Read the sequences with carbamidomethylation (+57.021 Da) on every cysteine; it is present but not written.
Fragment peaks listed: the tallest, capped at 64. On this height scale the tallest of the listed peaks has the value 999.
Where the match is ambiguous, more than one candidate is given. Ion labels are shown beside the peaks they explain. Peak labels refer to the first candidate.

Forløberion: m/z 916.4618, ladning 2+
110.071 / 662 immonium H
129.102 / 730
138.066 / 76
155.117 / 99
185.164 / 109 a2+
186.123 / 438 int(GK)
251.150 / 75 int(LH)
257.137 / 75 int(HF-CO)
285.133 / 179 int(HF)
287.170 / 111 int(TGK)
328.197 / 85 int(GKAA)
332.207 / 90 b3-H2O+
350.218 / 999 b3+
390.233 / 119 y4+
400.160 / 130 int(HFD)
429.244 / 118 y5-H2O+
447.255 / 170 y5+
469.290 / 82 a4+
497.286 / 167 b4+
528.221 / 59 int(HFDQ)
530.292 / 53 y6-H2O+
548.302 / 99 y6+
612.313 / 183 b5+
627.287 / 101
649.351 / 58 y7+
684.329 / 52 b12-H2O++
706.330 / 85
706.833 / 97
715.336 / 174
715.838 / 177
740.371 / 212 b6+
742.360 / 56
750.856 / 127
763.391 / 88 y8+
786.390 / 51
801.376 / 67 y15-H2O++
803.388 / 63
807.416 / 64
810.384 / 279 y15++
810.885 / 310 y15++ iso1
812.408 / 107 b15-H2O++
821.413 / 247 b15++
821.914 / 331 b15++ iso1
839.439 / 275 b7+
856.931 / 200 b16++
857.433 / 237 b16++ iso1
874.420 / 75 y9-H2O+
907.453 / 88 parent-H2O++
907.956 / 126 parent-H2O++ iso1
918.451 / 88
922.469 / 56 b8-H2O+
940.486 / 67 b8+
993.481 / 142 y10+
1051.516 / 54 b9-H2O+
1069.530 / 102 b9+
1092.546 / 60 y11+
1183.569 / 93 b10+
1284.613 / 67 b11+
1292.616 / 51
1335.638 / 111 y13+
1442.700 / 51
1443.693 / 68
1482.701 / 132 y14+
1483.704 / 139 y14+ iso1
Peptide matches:
1. VLHFDQVTENTTGKAAT - confident
Error: -1.2 ppm | Intensity explained: 78% | Backbone bonds with an ion: 14 of 16 | Protein: Serpin B3 (SERPINB3, P29508) | Protein positions: 56-72 | Protein's organism: Homo sapiens | Precursor neutral mass: 1830.909 Da | Order not shown by the fragments: V1-L2, K14-A15

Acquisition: The analysed material came from Homo sapiens. Fragmentation technique: HCD.